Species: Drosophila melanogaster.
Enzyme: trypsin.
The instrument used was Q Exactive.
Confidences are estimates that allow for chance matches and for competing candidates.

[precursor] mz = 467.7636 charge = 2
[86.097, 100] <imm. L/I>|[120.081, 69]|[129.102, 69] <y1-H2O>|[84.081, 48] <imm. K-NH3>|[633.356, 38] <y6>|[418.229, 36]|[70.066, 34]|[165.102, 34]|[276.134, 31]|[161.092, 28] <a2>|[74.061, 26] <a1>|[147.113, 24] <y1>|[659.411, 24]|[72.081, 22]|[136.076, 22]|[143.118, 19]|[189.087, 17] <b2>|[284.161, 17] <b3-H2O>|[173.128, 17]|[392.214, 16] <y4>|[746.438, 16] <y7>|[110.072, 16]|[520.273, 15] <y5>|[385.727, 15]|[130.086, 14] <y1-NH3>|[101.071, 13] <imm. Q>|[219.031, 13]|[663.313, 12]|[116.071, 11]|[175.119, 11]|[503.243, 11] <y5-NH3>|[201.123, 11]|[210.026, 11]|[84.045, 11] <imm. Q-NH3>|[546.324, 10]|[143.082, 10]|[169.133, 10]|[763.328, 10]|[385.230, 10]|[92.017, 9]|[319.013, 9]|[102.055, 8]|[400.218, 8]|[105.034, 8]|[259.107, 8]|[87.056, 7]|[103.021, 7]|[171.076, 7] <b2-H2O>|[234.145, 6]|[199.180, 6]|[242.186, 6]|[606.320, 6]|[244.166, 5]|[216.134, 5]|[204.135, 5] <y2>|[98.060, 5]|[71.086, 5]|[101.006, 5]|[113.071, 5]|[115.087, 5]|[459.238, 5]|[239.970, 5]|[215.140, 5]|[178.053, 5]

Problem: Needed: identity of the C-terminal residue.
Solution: Lysine, written K.

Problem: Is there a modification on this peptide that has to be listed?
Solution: No.

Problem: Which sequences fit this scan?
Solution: TSILQSTGK
Estimated confidence: 0.99

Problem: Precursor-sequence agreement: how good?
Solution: The error is -0.5 ppm relative to the theoretical m/z of 467.7638.

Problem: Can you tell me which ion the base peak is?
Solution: m/z 86.097 is labelled imm. L/I, which refers to the immonium ion of leucine or isoleucine.

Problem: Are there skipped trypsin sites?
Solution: Missed cleavages: none.